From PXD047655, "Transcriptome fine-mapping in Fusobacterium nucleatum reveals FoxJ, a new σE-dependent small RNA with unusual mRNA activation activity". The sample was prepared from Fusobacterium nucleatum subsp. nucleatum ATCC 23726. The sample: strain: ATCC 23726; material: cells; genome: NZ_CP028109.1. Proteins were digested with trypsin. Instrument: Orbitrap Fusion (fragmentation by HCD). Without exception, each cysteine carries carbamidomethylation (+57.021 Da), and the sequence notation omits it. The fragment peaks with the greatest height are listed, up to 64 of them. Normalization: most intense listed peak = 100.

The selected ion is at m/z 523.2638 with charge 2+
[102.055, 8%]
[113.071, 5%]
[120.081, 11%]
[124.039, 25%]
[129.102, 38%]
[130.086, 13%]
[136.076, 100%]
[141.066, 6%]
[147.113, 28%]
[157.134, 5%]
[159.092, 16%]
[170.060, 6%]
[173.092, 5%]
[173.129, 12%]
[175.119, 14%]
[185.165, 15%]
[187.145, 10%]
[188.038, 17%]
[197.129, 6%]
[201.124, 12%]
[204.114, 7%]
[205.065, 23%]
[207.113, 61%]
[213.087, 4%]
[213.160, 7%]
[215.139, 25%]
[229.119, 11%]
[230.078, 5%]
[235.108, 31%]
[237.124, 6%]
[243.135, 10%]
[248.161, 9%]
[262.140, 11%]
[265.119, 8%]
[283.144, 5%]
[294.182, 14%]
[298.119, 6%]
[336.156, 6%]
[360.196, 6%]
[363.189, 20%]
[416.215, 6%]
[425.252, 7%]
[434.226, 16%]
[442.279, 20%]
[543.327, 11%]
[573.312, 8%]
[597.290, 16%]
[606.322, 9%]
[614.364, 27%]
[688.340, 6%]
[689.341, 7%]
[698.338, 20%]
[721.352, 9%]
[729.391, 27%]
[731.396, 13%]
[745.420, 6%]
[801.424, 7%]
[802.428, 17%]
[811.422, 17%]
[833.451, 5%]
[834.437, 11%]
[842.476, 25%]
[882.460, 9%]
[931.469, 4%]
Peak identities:
y1+ 147.113
y2+ 262.140
y3+ 363.189
y4+ 434.226
y5+ 597.290
y6+ 698.338
y7+ 811.422
y8+ 882.460
b2+ 235.108
y1-H2O+ 129.102
y1-NH3+ 130.086
y4-H2O+ 416.215
a2+ 207.113
int. TYA 336.156
imm. Y 136.076
Call: YALTYATDK (prob. 0.99)
Chemical formula: C48H72N10O16; Theoretical neutral mass: 1044.5128 Da; Precursor mass error: +0.3 ppm; Intensity explained: 42%; Backbone bonds with an ion: 8 of 8; Protein: Nickel ABC transporter, periplasmic nickel-binding protein (nikA, D5RAX1); Position in protein: 300-308; Order not fixed by the main ion series: none
Probable second peptide in the scan: GM[Oxidation]LDATPLGR, charge 2, m/z 523.77; its peaks: y1+ 175.119, b2+ 205.065, y4+ 442.279, y5+ 543.327, y6+ 614.364, y7+ 729.391, y8+ 842.476